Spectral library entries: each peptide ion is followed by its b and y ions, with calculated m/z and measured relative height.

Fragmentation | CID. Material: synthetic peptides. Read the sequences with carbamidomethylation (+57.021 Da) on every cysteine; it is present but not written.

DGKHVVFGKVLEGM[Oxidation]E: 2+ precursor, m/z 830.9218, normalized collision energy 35
773.408=100 <y14++>, 1124.566=74 <y10>, 757.395=65 <b14++>, 1025.497=63 <y9>, 878.429=49 <y8>, 636.346=44 <b6>, 680.850=36 <y12++>, 1180.684=34 <b11>,
783.415=33 <b7>, 537.278=32 <b5>, 1223.634=31 <y11>, 1309.726=29 <b12>, 821.407=28 <y7>, 655.367=22 <b12++>, 420.722=20 <b8++>, 1360.693=19 <y12>,
594.244=18 <y5>, 683.878=18 <b13++>, 1067.600=18 <b10>, 693.312=17 <y6>, 968.531=15 <b9>, 352.117=10 <y3>, 744.898=10 <y13++>, 481.160=6 <y4>,
840.436=5 <b8>, 1366.748=5 <b13>, 590.846=4 <b11++>, 295.096=3 <y2>, 438.210=3 <b4>, 484.769=3 <b9++>, 612.321=3 <y11++>, 301.151=2 <b3>,
513.252=2 <y9++>, 411.207=1 <y7++>, 534.303=1 <b10++>

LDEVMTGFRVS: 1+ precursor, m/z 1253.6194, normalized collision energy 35
1025.508=100 <y9>, 896.466=20 <y8>, 1049.508=20 <b9>, 1148.577=13 <b10>, 565.309=1 <y5>, 797.397=1 <y7>, 1140.535=1 <y10>

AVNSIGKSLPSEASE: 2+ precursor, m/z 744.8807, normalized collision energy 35
619.257=100 <y6>, 870.504=83 <b9>, 671.354=29 <b14++>, 1004.490=27 <y10>, 627.838=13 <b13++>, 1254.669=12 <b13>, 1183.632=11 <b12>, 485.272=6 <b5>,
659.828=6 <y13++>, 757.420=6 <b8>, 819.373=5 <y8>, 670.388=4 <b7>, 732.341=4 <y7>, 947.468=4 <y9>, 592.320=3 <b12++>, 967.557=3 <b10>,
1054.589=3 <b11>, 235.092=2 <y2>, 306.130=2 <y3>, 372.188=2 <b4>, 522.204=2 <y5>, 542.293=2 <b6>, 709.362=2 <y14++>, 1117.573=2 <y11>,
1204.606=2 <y12>, 1341.701=2 <b14>, 602.806=1 <y12++>

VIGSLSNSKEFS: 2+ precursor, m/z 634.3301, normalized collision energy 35
581.809=100 <b11++>, 1055.500=94 <y10>, 798.363=78 <y7>, 1015.542=71 <b10>, 711.331=36 <y6>, 528.254=25 <y10++>, 886.499=25 <b9>, 508.275=24 <b10++>,
584.796=24 <y11++>, 597.288=24 <y5>, 911.447=24 <y8>, 213.160=18 <b2>, 253.118=18 <y2>, 470.297=18 <b5>, 998.479=18 <y9>, 357.213=14 <b4>,
510.256=14 <y4>, 671.372=14 <b7>, 758.404=14 <b8>, 499.743=11 <y9++>, 557.329=11 <b6>, 1162.610=8 <b11>, 443.753=7 <b9++>, 270.181=6 <b3>,
382.161=6 <y3>, 456.227=6 <y8++>, 399.685=4 <y7++>, 356.169=3 <y6++>

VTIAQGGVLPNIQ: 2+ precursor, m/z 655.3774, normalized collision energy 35
584.340=100 <y5>, 471.256=74 <y4>, 726.414=70 <b8>, 839.499=55 <b9>, 1163.678=17 <b12>, 627.346=11 <b7>, 797.452=11 <y8>, 513.303=6 <b5>,
1050.594=6 <b11>, 925.510=5 <y9>, 740.430=4 <y7>, 996.547=4 <y10>, 260.160=3 <y2>, 385.245=3 <b4>, 570.325=3 <b6>, 683.409=2 <y6>,
936.551=2 <b10>, 314.207=1 <b3>, 374.203=1 <y3>

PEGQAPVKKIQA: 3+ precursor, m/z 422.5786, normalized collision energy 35
520.317=100 <y10++>, 584.838=79 <y11++>, 392.258=26 <y7++>, 483.220=20 <b5>, 587.388=13 <y5>, 524.811=12 <b10++>, 227.103=11 <b2>, 412.183=11 <b4>,
783.509=9 <y7>, 404.222=8 <b8++>, 588.840=7 <b11++>, 459.293=5 <y4>, 343.732=4 <y6++>, 427.777=4 <y8++>, 468.269=4 <b9++>, 580.273=4 <b6>,
284.124=3 <b3>, 679.341=3 <b7>, 686.456=3 <y6>, 218.114=2 <y2>, 331.198=2 <y3>, 491.806=2 <y9++>, 807.436=2 <b8>, 854.546=2 <y8>,
294.197=1 <y5++>

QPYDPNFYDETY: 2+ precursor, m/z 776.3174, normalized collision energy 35
862.373=100 <b7>, 1025.436=91 <b8>, 1269.506=78 <b10>, 690.262=61 <y5>, 283.129=43 <y2>, 1140.463=26 <b9>, 527.198=22 <y4>, 715.305=22 <b6>,
1370.554=22 <b11>, 1163.453=17 <y9>, 504.209=13 <b4>, 837.330=13 <y6>, 1048.426=13 <y8>, 389.182=9 <b3>, 412.171=9 <y3>

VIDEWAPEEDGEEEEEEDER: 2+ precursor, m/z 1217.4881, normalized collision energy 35
1720.630=100 <y14>, 1791.667=23 <y15>, 714.346=15 <b6>, 1250.465=11 <y10>, 1365.492=9 <y11>, 860.819=6 <y14++>, 1064.401=5 <y8>, 1494.535=5 <y12>,
643.309=4 <b5>, 806.316=4 <y6>, 935.359=4 <y7>, 1184.511=4 <b10>, 677.274=3 <y5>, 896.337=3 <y15++>, 989.377=3 <y16++>, 1053.898=3 <y17++>,
1069.484=3 <b9>, 1111.412=3 <y18++>, 1628.660=3 <b14>, 548.231=2 <y4>, 1370.575=2 <b12>, 1499.617=2 <b13>, 1757.702=2 <b15>, 1886.745=2 <b16>,
1977.747=2 <y16>, 419.188=1 <y3>, 940.441=1 <b8>, 1193.444=1 <y9>, 1623.578=1 <y13>

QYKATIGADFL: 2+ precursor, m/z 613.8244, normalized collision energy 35
548.277=100 <b10++>, 592.309=32 <b5>, 549.795=31 <y10++>, 522.256=26 <y5>, 948.479=23 <b9>, 474.743=18 <b9++>, 833.452=16 <b8>, 279.170=15 <y2>,
491.261=12 <b4>, 635.340=12 <y6>, 705.393=12 <b6>, 394.197=11 <y3>, 465.234=11 <y4>, 417.229=9 <b8++>, 736.388=9 <y7>, 807.425=9 <y8>,
935.520=9 <y9>, 468.263=5 <y9++>, 762.414=4 <b7>, 292.129=3 <b2>, 1095.547=3 <b10>, 420.224=1 <b3>